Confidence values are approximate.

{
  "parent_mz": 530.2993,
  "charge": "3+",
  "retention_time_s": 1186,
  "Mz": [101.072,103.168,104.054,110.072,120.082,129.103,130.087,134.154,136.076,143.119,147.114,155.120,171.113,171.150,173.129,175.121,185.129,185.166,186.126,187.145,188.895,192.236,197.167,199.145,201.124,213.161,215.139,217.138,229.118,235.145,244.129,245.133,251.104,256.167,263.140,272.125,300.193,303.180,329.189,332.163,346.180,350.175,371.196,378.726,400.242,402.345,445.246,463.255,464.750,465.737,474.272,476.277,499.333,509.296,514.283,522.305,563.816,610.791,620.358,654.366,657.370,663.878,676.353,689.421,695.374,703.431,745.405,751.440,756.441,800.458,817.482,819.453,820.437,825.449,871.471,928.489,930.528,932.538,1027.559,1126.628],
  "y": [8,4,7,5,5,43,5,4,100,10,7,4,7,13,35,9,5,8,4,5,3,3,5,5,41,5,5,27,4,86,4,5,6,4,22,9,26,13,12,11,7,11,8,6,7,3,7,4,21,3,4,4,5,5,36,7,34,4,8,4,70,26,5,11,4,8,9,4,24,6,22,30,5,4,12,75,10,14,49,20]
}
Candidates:
  VYSIVVGDVPKEQR, probability 99%
Mods: none | Theoretical neutral mass: 1587.8621 Da | Error: +8.8 ppm | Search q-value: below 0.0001 | Source protein: ATP-grasp 4 super protein (DEACI_2861, A0A8S0X6B1) | Protein's organism: Acididesulfobacillus acetoxydans | Precursor neutral mass: 1587.876 Da
Ions assigned: 136.08 [immonium Y]; 235.15 [a(2)]; 928.49 [y(8)]; 657.37 [y(5)]; 1027.56 [y(9)]; 201.12 [internal-SI]; 514.28 [y(9)²⁺]; 173.13 [internal-SI-CO]; 563.82 [y(10)²⁺]; 300.19 [internal-SIV]; 663.88 [y(12)²⁺]; 756.44 [y(6)]; 263.14 [b(2)]; 464.75 [y(8)²⁺]; 1126.63 [y(10)]; 303.18 [y(2)]; 171.15 [internal-VV-CO]; 871.47 [y(7)]; 329.19 [y(5)²⁺]; 332.16 [b(3)-H2O]; 350.18 [b(3)]; 272.13 [internal-VGD]; 745.41 [y(13)²⁺]; 175.12 [y(1)]; 620.36 [y(11)²⁺]; 185.17 [internal-IV-CO]; 101.07 [immonium Q]; 371.20 [internal-VVGD]; 445.25 [b(4)-H2O]; 378.73 [y(6)²⁺]; 251.10 [internal-YS]; 213.16 [internal-IV]; 199.15 [internal-VV]; 245.13 [b(2)-H2O]; 463.26 [b(4)]; 256.17 [internal-VVG]

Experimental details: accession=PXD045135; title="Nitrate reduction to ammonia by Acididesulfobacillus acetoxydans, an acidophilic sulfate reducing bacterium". The material is from Acididesulfobacillus acetoxydans. Recorded for this sample: strain: DSM 29876; material: cells; medium: anoxic basal medium with glycerol and yeast extract; time: mid-exponential phase; treatment: nitrate as electron acceptor (20 mM nitrate). Protein cleavage by trypsin. Fragmentation: HCD; instrument: Orbitrap Exploris 480.